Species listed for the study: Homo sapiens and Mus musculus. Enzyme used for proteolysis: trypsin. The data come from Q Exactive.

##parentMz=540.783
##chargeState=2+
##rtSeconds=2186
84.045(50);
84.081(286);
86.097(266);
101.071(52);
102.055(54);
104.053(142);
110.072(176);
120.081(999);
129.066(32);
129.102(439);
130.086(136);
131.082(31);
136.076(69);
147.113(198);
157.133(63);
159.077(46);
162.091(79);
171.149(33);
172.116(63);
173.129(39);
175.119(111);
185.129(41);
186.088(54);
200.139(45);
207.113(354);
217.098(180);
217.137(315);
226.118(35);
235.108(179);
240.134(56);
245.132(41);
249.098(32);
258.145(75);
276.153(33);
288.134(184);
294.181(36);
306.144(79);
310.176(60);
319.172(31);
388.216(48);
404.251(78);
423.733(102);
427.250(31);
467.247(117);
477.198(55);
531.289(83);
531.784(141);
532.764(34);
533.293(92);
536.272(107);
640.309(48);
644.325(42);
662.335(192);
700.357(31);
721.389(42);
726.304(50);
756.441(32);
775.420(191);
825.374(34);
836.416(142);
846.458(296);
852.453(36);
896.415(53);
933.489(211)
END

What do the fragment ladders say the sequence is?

A precursor at m/z 540.783 with charge 2+ means a neutral mass of 1079.551 Da.

Here is the y series, read from the C-terminus and starting from water plus a proton (19.018):
y1 147.113: +128.095 = K
y2 276.153: +129.040 = E
y3 404.251: +128.098 = K
y4 533.293: +129.042 = E
y5 662.335: +129.042 = E
y6 775.420: +113.085 = L/I
y7 846.458: +71.038 = A
y8 933.489: +87.031 = S
Taking the last y ion from MH+ leaves 147.07 = F

For the b series, read from the N-terminus and start from a proton (1.007):
b2 235.108: +234.101 = a gap that fits A + Y, or F + S, or H + P (order open)
b3 306.144: +71.036 = A

The peptide assignment is FSALEEKEK, for which the calculated mass is 1079.550 Da. The steps do not tell L from I, so the letters chosen there are not shown by the ladders.

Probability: 0.99
Peak identities:
ion	m/z
imm(E-H2O)	84.045
imm(K-NH3)	84.081
imm(L/I)	86.097
imm(E)	102.055
imm(F)	120.081
y(1)-H2O	129.102
y(1)-NH3	130.086
internal-SA-CO	131.082
y(1)	147.113
internal-AL-CO	157.133
internal-SA	159.077
internal-AL	185.129
a(2)	207.113
b(2)-H2O	217.098
b(2)	235.108
y(2)-H2O	258.145
y(2)	276.153
b(3)-H2O	288.134
b(3)	306.144
y(6)++	388.216
y(3)	404.251
y(7)++	423.733
y(8)++	467.247
y(4)	533.293
y(5)-H2O	644.325
y(5)	662.335
y(6)	775.420
y(7)	846.458
y(8)	933.489